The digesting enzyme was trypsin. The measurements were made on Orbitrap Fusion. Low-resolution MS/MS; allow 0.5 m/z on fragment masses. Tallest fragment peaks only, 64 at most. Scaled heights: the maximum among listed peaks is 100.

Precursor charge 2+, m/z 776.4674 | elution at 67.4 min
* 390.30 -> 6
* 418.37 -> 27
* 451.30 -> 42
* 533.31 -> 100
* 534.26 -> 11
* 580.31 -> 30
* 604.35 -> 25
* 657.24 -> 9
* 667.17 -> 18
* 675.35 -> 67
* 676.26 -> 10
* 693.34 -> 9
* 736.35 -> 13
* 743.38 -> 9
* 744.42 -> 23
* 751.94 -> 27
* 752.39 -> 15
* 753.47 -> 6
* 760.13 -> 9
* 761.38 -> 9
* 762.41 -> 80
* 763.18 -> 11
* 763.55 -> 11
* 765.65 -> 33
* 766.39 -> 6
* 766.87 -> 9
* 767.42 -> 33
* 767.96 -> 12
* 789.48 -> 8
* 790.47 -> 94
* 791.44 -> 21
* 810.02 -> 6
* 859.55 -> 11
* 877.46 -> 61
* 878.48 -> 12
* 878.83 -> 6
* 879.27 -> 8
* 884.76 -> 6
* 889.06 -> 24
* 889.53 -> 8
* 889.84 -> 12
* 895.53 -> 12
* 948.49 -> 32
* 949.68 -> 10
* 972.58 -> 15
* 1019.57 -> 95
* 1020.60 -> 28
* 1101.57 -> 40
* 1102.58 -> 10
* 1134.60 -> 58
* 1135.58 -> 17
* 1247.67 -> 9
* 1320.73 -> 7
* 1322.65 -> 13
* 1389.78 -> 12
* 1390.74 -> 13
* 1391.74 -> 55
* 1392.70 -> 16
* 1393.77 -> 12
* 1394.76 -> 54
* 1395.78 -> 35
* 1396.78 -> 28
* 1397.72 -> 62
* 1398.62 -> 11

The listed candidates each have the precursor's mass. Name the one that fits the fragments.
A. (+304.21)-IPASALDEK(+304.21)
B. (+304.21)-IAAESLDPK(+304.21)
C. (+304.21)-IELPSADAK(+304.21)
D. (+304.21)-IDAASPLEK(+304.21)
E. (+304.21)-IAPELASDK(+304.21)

Option: D; peptide: (+304.21)-IDAASPLEK(+304.21).

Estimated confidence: 0.99
Peak labels:
390.30 → a1
418.37 → b1
451.30 → y1
533.31 → b2
534.26 → b2 M+1
580.31 → y2
604.35 → b3
675.35 → b4
676.26 → b4 M+1
693.34 → y3
744.42 → b5-H2O
762.41 → b5
767.42 → prec-H2O 2+
790.47 → y4
791.44 → y4 M+1
859.55 → b6 or y5-H2O
877.46 → y5
878.48 → y5 M+1
948.49 → y6
949.68 → y6 M+1
972.58 → b7
1019.57 → y7
1020.60 → y7 M+1
1101.57 → b8
1102.58 → b8 M+1
1134.60 → y8
1135.58 → y8 M+1